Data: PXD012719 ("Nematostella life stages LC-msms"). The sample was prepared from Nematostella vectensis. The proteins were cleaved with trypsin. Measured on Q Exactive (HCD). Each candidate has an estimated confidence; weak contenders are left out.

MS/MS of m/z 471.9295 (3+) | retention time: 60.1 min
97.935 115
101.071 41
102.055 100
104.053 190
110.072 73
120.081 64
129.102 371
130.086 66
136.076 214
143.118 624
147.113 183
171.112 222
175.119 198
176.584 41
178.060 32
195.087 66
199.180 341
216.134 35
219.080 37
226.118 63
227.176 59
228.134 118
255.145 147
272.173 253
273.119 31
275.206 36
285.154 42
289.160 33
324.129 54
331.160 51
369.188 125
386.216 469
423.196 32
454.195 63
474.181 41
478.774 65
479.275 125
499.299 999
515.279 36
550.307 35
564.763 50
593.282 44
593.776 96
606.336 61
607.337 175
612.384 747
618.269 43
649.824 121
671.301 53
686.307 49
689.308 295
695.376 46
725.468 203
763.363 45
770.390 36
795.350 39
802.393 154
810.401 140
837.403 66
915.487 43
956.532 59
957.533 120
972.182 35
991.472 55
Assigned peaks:
102.055,imm E
175.119,y1
199.180,int. LL-CO
216.134,b2
227.176,int. LL
228.134,int. IN
255.145,y2-NH3
272.173,y2
331.160,b3
369.188,y3-NH3
386.216,y3
499.299,y4
612.384,y5
618.269,b6
671.301,b7-H2O
689.308,b7
725.468,y6
802.393,b8
915.487,b9
Shortlist:
- SKDAESALLINPR [98%]
Modifications: none; Calculated mass: 1412.7623 Da; Precursor error: +3.1 ppm; From protein: C2 domain-containing protein (NEMVEDRAFT_v1g223574, A7T7Y4); Residues: 162-174; Taxon: Nematostella vectensis; Measured neutral mass: 1412.767 Da; Stretches of unproven order: S1-K2, A4-S6